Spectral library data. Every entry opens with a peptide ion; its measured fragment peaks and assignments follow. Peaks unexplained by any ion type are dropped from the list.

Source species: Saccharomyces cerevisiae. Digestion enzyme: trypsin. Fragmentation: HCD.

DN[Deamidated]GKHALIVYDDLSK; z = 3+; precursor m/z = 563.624
110.072 ... 492 (H immonium)
129.102 ... 539 (y1-H2O)
130.087 ... 220 (y1-NH3)
136.076 ... 723 (Y immonium)
147.114 ... 411 (y1)
234.147 ... 321 (y2)
347.230 ... 149 (y3)
369.184 ... 192 (b7 2+)
462.257 ... 205 (y4)
535.228 ... 233 (b5-H2O)
577.286 ... 440 (y5)
606.270 ... 207 (b6-H2O)
624.278 ... 449 (b6)
737.356 ... 791 (b7)
740.348 ... 999 (y6)
839.415 ... 661 (y7)
850.455 ... 174 (b8)
952.499 ... 342 (y8)
P(correct): 95%

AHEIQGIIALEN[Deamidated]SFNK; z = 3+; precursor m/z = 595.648
101.072 ... 168 (Q immonium)
102.056 ... 165 (E immonium)
110.072 ... 261 (H immonium)
120.081 ... 395 (F immonium)
129.103 ... 473 (y1-H2O)
130.087 ... 132 (y1-NH3)
143.119 ... 165 (internal GI-CO)
147.114 ... 238 (y1)
157.134 ... 348 (internal IA-CO)
171.113 ... 103 (internal GI)
185.129 ... 171 (internal IA)
209.105 ... 209 (b2)
243.137 ... 74 (internal EI)
261.158 ... 271 (y2)
338.148 ... 342 (b3)
350.136 ... 79 (internal N[Deamidated]SF)
375.202 ... 178 (b7 2+)
408.225 ... 213 (y3)
451.233 ... 228 (b4)
495.262 ... 440 (y4)
579.295 ... 152 (b5)
610.289 ... 552 (y5)
619.281 ... 137 (b6-NH3)
636.312 ... 999 (b6)
721.313 ... 130 (y6-H2O)
739.325 ... 523 (y6)
749.396 ... 938 (b7)
852.408 ... 343 (y7)
862.487 ... 195 (b8)
923.453 ... 270 (y8)
933.523 ... 200 (b9)
P(correct): 99%

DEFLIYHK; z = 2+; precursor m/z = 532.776
102.056 ... 137 (E immonium)
110.072 ... 432 (H immonium)
120.081 ... 999 (F immonium)
129.103 ... 926 (y1-H2O)
130.087 ... 191 (y1-NH3)
136.076 ... 336 (Y immonium)
147.114 ... 512 (y1)
217.083 ... 769 (a2)
245.078 ... 626 (b2)
266.162 ... 152 (y2-H2O)
284.173 ... 384 (y2)
392.148 ... 170 (b3)
447.238 ... 380 (y3)
560.322 ... 341 (y4)
673.412 ... 309 (y5)
820.479 ... 269 (y6)
P(correct): 99%